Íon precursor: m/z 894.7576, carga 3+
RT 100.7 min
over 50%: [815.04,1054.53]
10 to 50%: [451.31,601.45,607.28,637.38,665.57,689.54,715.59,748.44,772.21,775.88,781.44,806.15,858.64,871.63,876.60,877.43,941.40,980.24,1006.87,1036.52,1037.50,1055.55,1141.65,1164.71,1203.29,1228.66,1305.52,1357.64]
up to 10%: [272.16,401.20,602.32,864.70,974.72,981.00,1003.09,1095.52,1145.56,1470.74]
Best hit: YNPGSYSTAIPLLC[+57.0215]SYFFEAEPR (90%)
Modified residues: carbamidomethylation on C14; Calculated monoisotopic mass: 2681.2472 Da; Intensity explained: 56%; Protein: Retinol-binding protein 3 (RBP3, P10745); Species: Homo sapiens
Peak annotations:
y13^2: 815.04
b10: 1054.53
b9: 941.40
b10-H2O: 1036.52
y14^2: 871.63
b10+i: 1055.55
y21^2: 1203.29
y6: 748.44
y13-H2O^2: 806.15
y10: 1305.52
y5: 601.45
b13^2: 689.54
b20^2: 1141.65
y3: 401.20
y2: 272.16
y9: 1145.56

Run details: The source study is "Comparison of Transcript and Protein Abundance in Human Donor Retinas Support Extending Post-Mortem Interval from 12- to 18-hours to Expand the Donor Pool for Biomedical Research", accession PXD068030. Organism(s): Homo sapiens. Enzyme used for proteolysis: trypsin. Mass spectrometer Orbitrap Eclipse, fragmentation CID. Fragment tolerance: 0.5 m/z.